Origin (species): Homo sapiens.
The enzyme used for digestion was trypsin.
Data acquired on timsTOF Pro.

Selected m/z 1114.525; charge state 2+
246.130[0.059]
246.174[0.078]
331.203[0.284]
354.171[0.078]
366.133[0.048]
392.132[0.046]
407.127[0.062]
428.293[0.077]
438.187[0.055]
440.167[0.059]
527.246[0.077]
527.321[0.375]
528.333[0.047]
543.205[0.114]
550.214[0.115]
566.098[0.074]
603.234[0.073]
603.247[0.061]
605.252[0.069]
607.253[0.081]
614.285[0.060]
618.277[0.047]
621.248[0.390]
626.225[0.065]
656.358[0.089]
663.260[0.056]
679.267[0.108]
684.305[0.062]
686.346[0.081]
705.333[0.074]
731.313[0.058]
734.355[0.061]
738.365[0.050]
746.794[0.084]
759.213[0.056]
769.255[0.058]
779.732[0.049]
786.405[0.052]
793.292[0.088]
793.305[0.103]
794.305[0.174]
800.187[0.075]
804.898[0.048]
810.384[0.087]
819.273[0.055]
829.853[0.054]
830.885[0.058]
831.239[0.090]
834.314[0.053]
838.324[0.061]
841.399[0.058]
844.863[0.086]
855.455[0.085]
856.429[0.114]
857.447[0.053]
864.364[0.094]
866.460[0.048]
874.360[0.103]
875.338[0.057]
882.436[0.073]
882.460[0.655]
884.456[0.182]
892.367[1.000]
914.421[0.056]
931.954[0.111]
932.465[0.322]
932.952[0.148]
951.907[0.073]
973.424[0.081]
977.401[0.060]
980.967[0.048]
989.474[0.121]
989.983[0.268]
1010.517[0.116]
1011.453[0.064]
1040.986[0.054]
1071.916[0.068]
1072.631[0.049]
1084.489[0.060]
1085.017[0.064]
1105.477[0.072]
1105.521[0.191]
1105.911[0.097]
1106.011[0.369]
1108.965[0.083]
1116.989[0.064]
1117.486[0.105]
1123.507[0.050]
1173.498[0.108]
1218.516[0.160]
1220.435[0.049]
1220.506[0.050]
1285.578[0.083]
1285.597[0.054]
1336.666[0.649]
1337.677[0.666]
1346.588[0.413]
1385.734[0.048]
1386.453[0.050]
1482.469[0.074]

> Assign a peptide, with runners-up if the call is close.
SYDPSAGDVPQTQPEEPVSPK
Assignment confidence: 99%

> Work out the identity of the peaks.
331.203 y3
527.321 y5
656.358 y6
882.460 y8
1010.517 y9
1336.666 y12
931.954 y18^2+
989.474 y19^2+
366.133 b3
550.214 b5
621.248 b6
793.305 b8
892.367 b9
1117.486 b11
1218.516 b12
1346.588 b13
980.967 y19-17^2+
603.247 b6-18
874.360 b9-18
1105.521 precursor-18^2+
1106.011 precursor-17^2+
527.246 int. PSAGDV
989.983 y19^2+ iso1
1337.677 y12 iso1